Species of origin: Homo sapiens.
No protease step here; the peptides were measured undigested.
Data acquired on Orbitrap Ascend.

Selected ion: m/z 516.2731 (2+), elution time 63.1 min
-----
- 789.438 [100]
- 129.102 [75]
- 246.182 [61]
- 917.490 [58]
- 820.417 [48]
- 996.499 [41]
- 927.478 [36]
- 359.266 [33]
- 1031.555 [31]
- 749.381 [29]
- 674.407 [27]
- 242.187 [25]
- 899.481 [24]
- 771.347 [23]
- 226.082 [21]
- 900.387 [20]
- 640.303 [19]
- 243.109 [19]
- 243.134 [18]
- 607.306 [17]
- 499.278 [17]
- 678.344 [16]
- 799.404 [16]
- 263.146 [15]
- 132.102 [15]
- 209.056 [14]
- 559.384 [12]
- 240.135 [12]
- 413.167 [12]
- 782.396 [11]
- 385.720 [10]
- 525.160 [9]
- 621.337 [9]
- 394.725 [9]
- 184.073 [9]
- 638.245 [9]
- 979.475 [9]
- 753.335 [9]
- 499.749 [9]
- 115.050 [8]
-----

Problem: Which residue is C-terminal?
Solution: V = valine.

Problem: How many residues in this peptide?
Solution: Peptide length = 9 residues.

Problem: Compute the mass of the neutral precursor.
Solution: Mass (neutral) 1030.532 Da, computed as (m/z − 1.00728) × 2.

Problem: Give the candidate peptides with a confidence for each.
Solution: NQDDSILKV
Estimated confidence: 99%

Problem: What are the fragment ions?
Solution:
| m/z | ion |
|---|---|
| 246.182 | y2 |
| 359.266 | y3 |
| 559.384 | y5 |
| 674.407 | y6 |
| 789.438 | y7 |
| 917.490 | y8 |
| 243.109 | b2 |
| 899.481 | y8-H2O |
| 226.082 | b2-NH3 |

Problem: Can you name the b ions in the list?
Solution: b2.

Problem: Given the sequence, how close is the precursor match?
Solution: Error in ppm: +2.1 (calculated m/z 516.2720).

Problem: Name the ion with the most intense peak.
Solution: Ion: y7. m/z: 789.438. Corresponds to the last 7 residues (DDSILKV), charge 1+.

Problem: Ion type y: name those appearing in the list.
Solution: y2, y3, y5, y6, y7 and y8.